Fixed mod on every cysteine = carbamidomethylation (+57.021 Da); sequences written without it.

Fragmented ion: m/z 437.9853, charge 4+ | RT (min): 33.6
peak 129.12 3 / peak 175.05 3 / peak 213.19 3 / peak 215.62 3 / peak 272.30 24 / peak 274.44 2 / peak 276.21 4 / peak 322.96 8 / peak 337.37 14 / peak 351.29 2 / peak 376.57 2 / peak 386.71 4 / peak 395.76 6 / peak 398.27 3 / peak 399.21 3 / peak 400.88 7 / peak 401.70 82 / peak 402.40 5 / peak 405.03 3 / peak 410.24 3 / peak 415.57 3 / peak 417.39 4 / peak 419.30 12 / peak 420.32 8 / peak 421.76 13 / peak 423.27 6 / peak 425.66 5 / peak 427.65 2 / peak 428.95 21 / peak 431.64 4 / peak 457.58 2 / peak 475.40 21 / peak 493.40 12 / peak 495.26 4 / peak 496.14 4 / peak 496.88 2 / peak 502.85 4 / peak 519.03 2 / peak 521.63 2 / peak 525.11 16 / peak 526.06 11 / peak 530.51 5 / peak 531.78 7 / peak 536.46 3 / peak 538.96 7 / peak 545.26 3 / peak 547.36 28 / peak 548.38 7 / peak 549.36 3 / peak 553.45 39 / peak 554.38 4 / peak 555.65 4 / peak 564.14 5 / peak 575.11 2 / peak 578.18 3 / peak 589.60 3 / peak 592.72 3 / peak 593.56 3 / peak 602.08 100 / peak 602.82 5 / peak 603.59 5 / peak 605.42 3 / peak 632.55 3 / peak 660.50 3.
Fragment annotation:
ion	m/z
b2	272.30
y5^2+	337.37
y10^3+ or y6^2+	401.70
b3	419.30
y7^2+	475.40
y12^3+	493.40
y8^2+	525.11
b4	547.36
b4 isotope	548.38
y9^2+	553.45
y10^2+	602.08
Peptide candidates:
1) RDFKPGVFEENVRR: 0.99
Chemical formula: C77H121N25O22
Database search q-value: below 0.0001
Protein: Aldo/keto reductase family protein (NWMN_0572, A0A0H3KB88)
Taxon: Staphylococcus aureus
Observed mass: 1747.912 Da

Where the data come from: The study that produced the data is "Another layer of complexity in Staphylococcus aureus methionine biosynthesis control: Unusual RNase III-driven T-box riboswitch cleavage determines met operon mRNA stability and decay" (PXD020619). Sample organism: Staphylococcus aureus subsp. aureus str. Newman. Proteins were proteolysed with trypsin. Fragment ions were generated by CID. MS2 resolution: low (0.5 m/z tolerance).